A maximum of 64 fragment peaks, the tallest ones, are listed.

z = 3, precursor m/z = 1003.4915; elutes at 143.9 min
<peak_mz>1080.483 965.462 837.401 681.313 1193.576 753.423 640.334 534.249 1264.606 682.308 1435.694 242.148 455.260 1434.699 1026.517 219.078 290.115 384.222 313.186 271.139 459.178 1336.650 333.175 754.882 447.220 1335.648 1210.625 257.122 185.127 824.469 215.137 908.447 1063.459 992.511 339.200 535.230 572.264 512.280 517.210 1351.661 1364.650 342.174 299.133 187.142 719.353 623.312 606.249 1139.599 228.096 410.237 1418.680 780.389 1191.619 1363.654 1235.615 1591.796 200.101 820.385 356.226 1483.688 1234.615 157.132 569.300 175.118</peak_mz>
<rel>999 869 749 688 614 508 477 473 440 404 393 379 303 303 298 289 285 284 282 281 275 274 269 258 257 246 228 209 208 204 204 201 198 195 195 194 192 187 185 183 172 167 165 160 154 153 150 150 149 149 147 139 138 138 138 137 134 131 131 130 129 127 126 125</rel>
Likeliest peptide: ALGAAAGQIASDLASGTAM(+15.99)AAIDGAGVFSNGEK
ID confidence: very strong
Next best: -
Mods: oxidation on M19
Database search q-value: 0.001
Neutral mass: 3007.453 Da
Residues the ladder does not order: A1-L2, S11-D12, S15-M19, G31-K33
Fragment annotation: 157.132 is a2, 185.127 is b2, 200.101 is int. GAA, 219.078 is int. AM(+15.99), 242.148 is b3, 257.122 is int. AGQ, 271.139 is int. GAAA, 290.115 is int. AM(+15.99)A, 313.186 is b4, 333.175 is y3, 356.226 is a5, 384.222 is b5, 447.220 is y4, 455.260 is b6, 512.280 is b7, 534.249 is y5, 623.312 is b8-NH3, 640.334 is b8, 681.313 is y6, 753.423 is b9, 780.389 is y7, 820.385 is y8-NH3, 824.469 is b10, 837.401 is y8, 908.447 is y9, 965.462 is y10, 1026.517 is b12, 1063.459 is y11-NH3, 1080.483 is y11, 1139.599 is b13, 1193.576 is y12, 1210.625 is b14, 1264.606 is y13, 1335.648 is y14, 1336.650 is y14 isotope, 1418.680 is y15-CH4SO

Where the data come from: The peptides result from digestion with trypsin. Instrument of acquisition: Q Exactive.